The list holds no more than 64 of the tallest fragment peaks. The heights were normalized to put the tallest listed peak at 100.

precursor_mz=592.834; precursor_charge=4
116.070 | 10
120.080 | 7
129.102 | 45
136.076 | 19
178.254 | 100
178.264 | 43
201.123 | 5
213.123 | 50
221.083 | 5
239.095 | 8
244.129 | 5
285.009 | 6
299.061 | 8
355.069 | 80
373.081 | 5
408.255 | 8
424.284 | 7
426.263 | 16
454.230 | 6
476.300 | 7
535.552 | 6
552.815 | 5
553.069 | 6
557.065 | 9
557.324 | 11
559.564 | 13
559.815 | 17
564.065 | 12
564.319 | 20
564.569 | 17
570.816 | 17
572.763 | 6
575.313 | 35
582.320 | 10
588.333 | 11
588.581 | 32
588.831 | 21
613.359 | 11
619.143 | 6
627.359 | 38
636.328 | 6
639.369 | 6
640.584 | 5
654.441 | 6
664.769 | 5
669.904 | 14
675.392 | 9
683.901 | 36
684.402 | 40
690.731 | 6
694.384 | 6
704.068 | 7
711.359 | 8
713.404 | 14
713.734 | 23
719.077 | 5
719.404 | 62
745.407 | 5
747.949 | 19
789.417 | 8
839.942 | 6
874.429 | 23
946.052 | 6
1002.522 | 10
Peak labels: 116.070 = y1; 213.123 = y2; 454.230 = y5; 582.320 = y6; 874.429 = y8; 1002.522 = y9; 570.816 = b10^2; 627.359 = b11^2; 683.901 = b12^2; 747.949 = b13^2; 719.404 = b19^3; 564.319 = y6-H2O; 675.392 = b12-NH3^2; 588.333 = precursor-H2O^4; 588.581 = precursor-NH3^4; 136.076 = immonium Y; 588.831 = precursor-NH3^4 iso1; 684.402 = b12^2 iso1
First choice: QPPRARITGYIIKYEKPGSPP, 90%
Elemental formula: C109H174N30O29 | Explained intensity: 40% | Observed mass: 2367.307 Da | Order not shown by the fragments: Q1-Y10, Y14-E15, P17-S19

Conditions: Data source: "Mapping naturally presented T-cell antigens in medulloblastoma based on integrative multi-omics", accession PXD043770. Species: Homo sapiens. Enzyme: none (no digestion step). Recorded with HCD fragmentation (instrument: Orbitrap Fusion Lumos).